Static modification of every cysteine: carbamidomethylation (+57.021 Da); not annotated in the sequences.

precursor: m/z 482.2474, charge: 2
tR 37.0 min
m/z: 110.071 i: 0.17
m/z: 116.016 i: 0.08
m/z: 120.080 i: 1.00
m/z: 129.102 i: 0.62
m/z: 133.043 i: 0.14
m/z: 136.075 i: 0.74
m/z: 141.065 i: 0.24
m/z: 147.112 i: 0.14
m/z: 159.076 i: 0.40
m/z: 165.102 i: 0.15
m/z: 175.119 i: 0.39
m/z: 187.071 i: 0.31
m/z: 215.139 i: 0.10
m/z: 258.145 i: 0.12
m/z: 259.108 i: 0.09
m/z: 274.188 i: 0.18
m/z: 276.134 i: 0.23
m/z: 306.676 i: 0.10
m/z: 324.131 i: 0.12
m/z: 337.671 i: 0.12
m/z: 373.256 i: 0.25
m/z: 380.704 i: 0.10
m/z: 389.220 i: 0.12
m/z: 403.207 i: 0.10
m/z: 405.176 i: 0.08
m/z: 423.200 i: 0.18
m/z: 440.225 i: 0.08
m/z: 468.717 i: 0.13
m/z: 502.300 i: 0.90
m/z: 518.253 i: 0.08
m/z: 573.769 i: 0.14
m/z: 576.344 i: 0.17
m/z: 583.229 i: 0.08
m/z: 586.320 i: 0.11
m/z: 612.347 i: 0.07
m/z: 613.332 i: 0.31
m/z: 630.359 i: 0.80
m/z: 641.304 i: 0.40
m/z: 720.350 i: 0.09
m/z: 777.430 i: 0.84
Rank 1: GEFQEVVR
Probability correct: 0.99
Alternative assignments: -
Modified residues: none
Formula: C42H66N12O14
Monoisotopic mass: 962.4821 Da
Share of listed intensity explained: 58%
Bond coverage: 6 of 7
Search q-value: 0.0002
Observed mass: 962.480 Da
Residues whose order the peaks leave open: G1-E2
Peak assignments:
immonium F 120.080
a(2) 159.076
y(1) 175.119
b(2) 187.071
y(2) 274.188
internal FQ 276.134
y(5)-H2O^2 306.676
y(3) 373.256
y(6)-NH3^2 380.704
y(6)^2 389.220
internal EFQ 405.176
y(4) 502.300
y(5)-H2O 612.347
y(5)-NH3 613.332
y(5) 630.359
y(6) 777.430

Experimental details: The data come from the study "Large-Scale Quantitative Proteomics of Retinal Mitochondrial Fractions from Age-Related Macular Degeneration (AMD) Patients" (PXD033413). Sampled organism(s): Homo sapiens. Experimental condition: material: retinal pigment epithelium, organelle-enriched fraction; clinical group: early AMD (Minnesota Grading System stage 2). Digested with trypsin. The spectra were recorded on Orbitrap Fusion Lumos.